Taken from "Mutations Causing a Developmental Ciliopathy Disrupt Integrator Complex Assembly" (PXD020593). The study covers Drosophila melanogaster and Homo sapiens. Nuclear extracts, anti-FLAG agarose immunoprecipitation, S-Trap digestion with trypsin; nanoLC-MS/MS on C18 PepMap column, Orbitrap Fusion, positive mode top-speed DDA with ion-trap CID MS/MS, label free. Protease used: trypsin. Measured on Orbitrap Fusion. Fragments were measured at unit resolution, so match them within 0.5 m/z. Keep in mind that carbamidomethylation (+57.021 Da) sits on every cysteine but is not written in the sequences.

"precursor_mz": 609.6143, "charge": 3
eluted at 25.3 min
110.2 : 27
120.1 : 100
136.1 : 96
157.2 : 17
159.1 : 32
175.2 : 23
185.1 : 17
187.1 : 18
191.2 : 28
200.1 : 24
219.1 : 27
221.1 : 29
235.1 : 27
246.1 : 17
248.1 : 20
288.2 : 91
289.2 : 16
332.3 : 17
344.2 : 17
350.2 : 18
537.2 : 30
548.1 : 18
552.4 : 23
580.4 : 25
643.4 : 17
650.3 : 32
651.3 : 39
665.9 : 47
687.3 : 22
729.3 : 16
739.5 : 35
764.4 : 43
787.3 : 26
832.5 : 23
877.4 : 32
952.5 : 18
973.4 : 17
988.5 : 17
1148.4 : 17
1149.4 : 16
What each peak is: 175.2 (y1), 246.1 (y2), 537.2 (y5), 650.3 (y6), 787.3 (y7), 973.4 (y8), 665.9 (y12 2+), 739.5 (y13 2+), 832.5 (y15 2+), 221.1 (b2), 350.2 (b3), 157.2 (y1-H2O), 580.4 (y10 2+ or b10-H2O 2+), 110.2 (imm(H)), 120.1 (imm(F)), 136.1 (imm(Y)), 159.1 (imm(W))
Top candidate: YGEFGNGEWHLFSGAR
Confidence: 0.99
Molecular formula: C84H111N23O24; Calculated mass: 1825.8172 Da; Precursor error: +2.1 ppm; Matched intensity: 51%; Cleavages seen: 10 of 15; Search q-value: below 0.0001; Protein's organism: Drosophila melanogaster; Measured neutral mass: 1825.821 Da